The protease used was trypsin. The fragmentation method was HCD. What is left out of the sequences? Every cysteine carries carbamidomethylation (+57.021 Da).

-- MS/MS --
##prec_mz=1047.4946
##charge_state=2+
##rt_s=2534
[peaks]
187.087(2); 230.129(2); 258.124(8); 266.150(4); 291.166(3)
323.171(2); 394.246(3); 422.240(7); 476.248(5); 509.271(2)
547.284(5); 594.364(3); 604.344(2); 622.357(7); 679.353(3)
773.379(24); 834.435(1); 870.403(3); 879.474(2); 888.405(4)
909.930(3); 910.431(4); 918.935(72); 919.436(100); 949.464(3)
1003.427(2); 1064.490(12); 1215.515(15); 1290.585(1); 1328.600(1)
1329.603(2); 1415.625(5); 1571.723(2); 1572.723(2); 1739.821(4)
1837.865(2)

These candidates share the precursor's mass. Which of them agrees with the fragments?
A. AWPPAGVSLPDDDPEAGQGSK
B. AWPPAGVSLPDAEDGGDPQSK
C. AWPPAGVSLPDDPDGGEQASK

Best fit: A
Looking at matched b and y ions, we get 16 for A, 11 for B and 12 for C.

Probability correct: 99%
Peaks accounted for:
* 230.129 = a2
* 258.124 = b2
* 266.150 = int. PPA
* 291.166 = y3
* 323.171 = int. PPAG
* 422.240 = int. PPAGV
* 476.248 = y5
* 509.271 = int. PPAGVS
* 547.284 = y6
* 679.353 = b7
* 773.379 = y8
* 870.403 = y18++
* 879.474 = b9
* 888.405 = y9
* 909.930 = y19-H2O++
* 910.431 = y19-NH3++
* 918.935 = y19++
* 919.436 = y19++ M+1
* 1003.427 = y10
* 1215.515 = y12
* 1328.600 = y13
* 1329.603 = y13 M+1
* 1415.625 = y14
* 1571.723 = y16
* 1572.723 = y16 M+1
* 1739.821 = y18